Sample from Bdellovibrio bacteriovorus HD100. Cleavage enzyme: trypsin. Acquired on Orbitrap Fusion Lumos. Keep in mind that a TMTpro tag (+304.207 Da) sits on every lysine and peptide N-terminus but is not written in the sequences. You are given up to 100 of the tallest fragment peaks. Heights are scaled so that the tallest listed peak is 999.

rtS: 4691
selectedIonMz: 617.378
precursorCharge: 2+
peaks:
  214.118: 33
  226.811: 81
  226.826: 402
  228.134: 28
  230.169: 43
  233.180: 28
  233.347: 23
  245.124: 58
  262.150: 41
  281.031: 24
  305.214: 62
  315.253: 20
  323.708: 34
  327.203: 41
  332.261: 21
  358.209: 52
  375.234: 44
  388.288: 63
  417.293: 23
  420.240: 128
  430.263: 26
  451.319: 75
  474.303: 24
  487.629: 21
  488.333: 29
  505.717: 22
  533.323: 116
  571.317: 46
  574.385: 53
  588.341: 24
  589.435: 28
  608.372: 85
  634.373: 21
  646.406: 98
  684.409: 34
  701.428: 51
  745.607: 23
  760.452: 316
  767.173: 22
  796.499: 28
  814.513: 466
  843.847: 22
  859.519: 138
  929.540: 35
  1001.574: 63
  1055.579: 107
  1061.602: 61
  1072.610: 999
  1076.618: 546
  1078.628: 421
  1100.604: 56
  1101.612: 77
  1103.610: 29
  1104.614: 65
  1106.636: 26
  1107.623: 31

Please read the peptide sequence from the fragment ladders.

A precursor at m/z 617.378 with charge 2+ means a neutral mass of 1232.741 Da.

Here is the y series, read from the C-terminus and starting from water plus a proton (19.018):
y2 262.150: +243.132 = maybe R + S; order not shown
y3 375.234: +113.084 = L/I
y4 474.303: +99.069 = V
y5 588.341: +114.038 = N
y6 701.428: +113.087 = L/I
y7 814.513: +113.085 = L/I
Remaining mass between the last y ion and MH+: 419.24 = D with the terminal +304.21

From the N-terminus, the b series, with one proton (1.007) as its origin:
b1 420.240: +419.233 = D with the terminal +304.21
b2 533.323: +113.083 = L/I
b3 646.406: +113.083 = L/I
b4 760.452: +114.046 = N
b5 859.519: +99.067 = V
Remainder from the last b ion to MH+ minus water: 356.22 = a stretch that the mass alone does not identify

Together the steps give DLLNVL{243.132}, with each open stretch written as its mass. Read L as L or I.

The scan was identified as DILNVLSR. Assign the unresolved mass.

- SR: calculated 243.133, observed 243.132
Total: 1232.741 Da calculated, 1232.741 Da from the precursor.

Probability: 0.99
Assigned peaks:
* 262.150 = y2
* 375.234 = y3
* 474.303 = y4
* 588.341 = y5
* 701.428 = y6
* 814.513 = y7
* 420.240 = b1
* 533.323 = b2
* 646.406 = b3
* 760.452 = b4
* 859.519 = b5
* 245.124 = y2-NH3
* 358.209 = y3-NH3
* 571.317 = y5-NH3
* 684.409 = y6-NH3
* 796.499 = y7-H2O
* 608.372 = parent-H2O^2
* 327.203 = LNV internal
* 305.214 = intact tag